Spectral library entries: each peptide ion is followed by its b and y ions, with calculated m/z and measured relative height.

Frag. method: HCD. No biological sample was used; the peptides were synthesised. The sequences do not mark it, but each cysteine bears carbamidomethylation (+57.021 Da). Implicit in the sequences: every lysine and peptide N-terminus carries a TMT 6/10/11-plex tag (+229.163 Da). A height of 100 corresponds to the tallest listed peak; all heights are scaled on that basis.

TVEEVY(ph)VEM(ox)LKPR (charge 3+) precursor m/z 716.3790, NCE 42
175.1190|29 (y1);
272.1717|70 (y2);
315.2184|11 (y3++);
331.2179|44 (b1);
371.7605|20 (y4++);
430.2863|37 (b2);
445.2782|6 (y5++);
559.3289|51 (b3);
629.4296|11 (y3);
688.3715|100 (b4);
742.5137|10 (y4);
787.4399|68 (b5);
1018.5917|2 (y6);
1030.4696|24 (b6);
1129.5380|6 (b7);
1258.5806|7 (b8)

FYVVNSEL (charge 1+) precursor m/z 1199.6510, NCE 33
377.2386|49 (b1);
540.3019|94 (b2);
639.3704|100 (b3);
738.4388|47 (b4);
852.4817|24 (b5);
939.5137|10 (b6);
1068.5563|10 (b7)

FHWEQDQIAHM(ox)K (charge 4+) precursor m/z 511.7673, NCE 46
257.6524|6 (b2++);
330.6887|3 (y3++);
350.6920|16 (b3++);
376.2757|41 (y1);
377.2386|85 (b1);
415.2133|21 (b4++);
479.2426|13 (b5++);
514.2975|100 (b2);
523.3112|7 (y2);
536.7561|30 (b6++);
600.7854|4 (b7++);
660.3701|2 (y3);
700.3768|15 (b3);
731.4072|1 (y4);
829.4194|13 (b4);
957.4780|2 (b5);
1072.5050|7 (b6);
1200.5636|1 (b7)

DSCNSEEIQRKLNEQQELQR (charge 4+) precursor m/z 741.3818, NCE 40
175.1190|100 (y1);
303.1775|14 (y2);
345.1971|45 (b1);
416.2616|33 (y3);
432.2292|22 (b2);
545.3042|10 (y4);
592.2598|22 (b3);
602.6454|1 (b11+++);
638.0357|5 (y13+++);
640.3401|1 (b12+++);
673.3628|10 (y5);
681.0499|5 (y14+++);
706.3027|19 (b4);
721.3686|6 (b14+++);
724.8355|3 (b10++);
757.9280|6 (y10++);
764.0547|6 (b15+++);
793.3348|10 (b5);
801.4213|14 (y6);
806.7410|7 (b16+++);
844.4326|2 (y18+++);
849.7552|5 (b17+++);
873.4433|4 (y19+++);
887.4498|2 (b18+++);
922.3774|13 (b6);
930.1360|5 (b19+++);
930.4639|16 (y7);
956.5499|3 (y13++);
1021.0712|1 (y14++);
1044.5068|8 (y8);
1051.4199|15 (b7);
1145.5785|1 (b15++);
1157.5909|6 (y9);
1164.5040|3 (b8);
1448.6637|1 (b10)

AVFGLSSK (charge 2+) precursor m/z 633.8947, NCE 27
301.2073|72 (b1);
376.2757|15 (y1);
400.2757|100 (b2);
463.3078|26 (y2);
547.3442|48 (b3);
550.3398|54 (y3);
604.3656|19 (b4);
663.4238|20 (y4);
717.4497|32 (b5);
720.4453|59 (y5);
804.4817|12 (b6);
867.5137|83 (y6);
891.5137|6 (b7);
966.5822|36 (y7)

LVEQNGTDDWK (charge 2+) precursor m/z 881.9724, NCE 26
343.2543|33 (b1);
376.2757|23 (y1);
442.3227|28 (b2);
562.3550|100 (y2);
571.3653|26 (b3);
677.3820|33 (y3);
699.4238|13 (b4);
792.4089|5 (y4);
813.4668|12 (b5);
870.4882|3 (b6);
893.4566|4 (y5);
950.4781|14 (y6);
971.5359|4 (b7);
1064.5210|13 (y7);
1086.5629|27 (b8);
1192.5796|11 (y8);
1201.5898|74 (b9);
1321.6222|19 (y9);
1387.6691|7 (b10);
1420.6906|19 (y10)

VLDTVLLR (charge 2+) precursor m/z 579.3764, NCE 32
175.1190|66 (y1);
288.2030|4 (y2);
329.2386|27 (b1);
401.2871|3 (y3);
442.3227|9 (b2);
500.3555|3 (y4);
557.3496|100 (b3);
601.4032|99 (y5);
658.3973|32 (b4);
716.4301|13 (y6);
757.4657|66 (b5);
829.5142|38 (y7);
870.5498|59 (b6);
983.6339|24 (b7)